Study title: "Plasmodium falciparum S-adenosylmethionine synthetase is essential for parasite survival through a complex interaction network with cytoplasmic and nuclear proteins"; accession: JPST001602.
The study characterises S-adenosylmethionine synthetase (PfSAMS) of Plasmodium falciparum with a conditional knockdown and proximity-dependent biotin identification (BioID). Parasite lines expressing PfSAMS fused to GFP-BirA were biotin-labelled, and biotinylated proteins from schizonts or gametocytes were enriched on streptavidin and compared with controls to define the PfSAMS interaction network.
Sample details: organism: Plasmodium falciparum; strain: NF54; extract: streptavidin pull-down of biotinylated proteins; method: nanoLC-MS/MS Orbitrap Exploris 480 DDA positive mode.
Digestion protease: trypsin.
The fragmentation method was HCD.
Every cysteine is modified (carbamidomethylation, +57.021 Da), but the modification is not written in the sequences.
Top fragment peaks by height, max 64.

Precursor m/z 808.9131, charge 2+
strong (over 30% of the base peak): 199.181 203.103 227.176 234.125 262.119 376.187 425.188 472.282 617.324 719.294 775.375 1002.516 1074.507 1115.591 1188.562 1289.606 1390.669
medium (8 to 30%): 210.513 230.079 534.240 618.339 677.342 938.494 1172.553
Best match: LLTTNNDDILQNDK (confidence 0.90)
Formula: C67H113N19O27
Theoretical neutral mass: 1615.8053 Da
Precursor error: +3.9 ppm
Share of listed intensity explained: 53%
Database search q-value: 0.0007
Measured neutral mass: 1615.812 Da
Ion assignments: 199.181 (a2), 203.103 (internal TT), 227.176 (b2), 230.079 (internal ND), 376.187 (y3), 617.324 (y5), 1074.507 (y9), 1188.562 (y10), 1289.606 (y11), 1390.669 (y12)